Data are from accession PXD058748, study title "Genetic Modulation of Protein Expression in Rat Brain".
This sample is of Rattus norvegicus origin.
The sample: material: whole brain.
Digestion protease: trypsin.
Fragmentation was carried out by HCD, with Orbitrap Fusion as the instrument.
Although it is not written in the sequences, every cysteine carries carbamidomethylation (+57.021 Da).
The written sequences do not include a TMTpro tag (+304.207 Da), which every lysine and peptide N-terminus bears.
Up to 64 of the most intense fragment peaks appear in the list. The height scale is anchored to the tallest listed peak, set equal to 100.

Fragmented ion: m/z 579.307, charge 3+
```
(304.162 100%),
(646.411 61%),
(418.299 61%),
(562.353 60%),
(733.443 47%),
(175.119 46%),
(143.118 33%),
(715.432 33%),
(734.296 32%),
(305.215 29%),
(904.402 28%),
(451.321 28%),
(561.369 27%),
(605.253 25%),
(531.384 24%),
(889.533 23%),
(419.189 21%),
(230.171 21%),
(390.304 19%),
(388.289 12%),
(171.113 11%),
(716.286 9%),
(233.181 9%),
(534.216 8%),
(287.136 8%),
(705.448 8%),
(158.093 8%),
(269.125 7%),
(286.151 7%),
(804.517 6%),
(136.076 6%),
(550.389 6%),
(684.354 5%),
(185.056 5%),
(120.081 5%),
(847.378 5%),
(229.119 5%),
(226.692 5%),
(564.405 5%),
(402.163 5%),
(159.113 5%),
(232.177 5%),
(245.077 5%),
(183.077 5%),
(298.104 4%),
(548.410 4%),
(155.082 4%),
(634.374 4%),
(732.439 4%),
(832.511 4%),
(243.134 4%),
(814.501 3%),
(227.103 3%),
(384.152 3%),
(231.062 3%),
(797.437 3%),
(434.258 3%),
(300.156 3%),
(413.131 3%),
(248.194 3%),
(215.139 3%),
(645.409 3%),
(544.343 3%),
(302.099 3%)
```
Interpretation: ILDSVGIEADDER
Match probability: 99%
Modifications: only the fixed ones
Explained intensity: 73%
Backbone bonds with an ion: 12 of 12
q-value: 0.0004
Precursor neutral mass: 1734.899 Da
Order not fixed by the main ion series: none
Interpreted peaks:
143.118: int(GI-CO)
158.093: y1-NH3
171.113: int(GI)
175.119: y1
215.139: int(IE-CO)
229.119: int(LD)
231.062: int(DD)
243.134: int(IE)
245.077: int(DE)
286.151: y2-H2O
287.136: y2-NH3
300.156: int(GIE)
302.099: int(ADD)
304.162: y2
305.215: cleaved tag
390.304: a1
402.163: y3-NH3
418.299: b1
419.189: y3
531.384: b2
534.216: y4
605.253: y5
646.411: b3
705.448: a4
715.432: b4-H2O
716.286: y6-H2O
733.443: b4
734.296: y6
804.517: a5
814.501: b5-H2O
832.511: b5
847.378: y7
889.533: b6
904.402: y8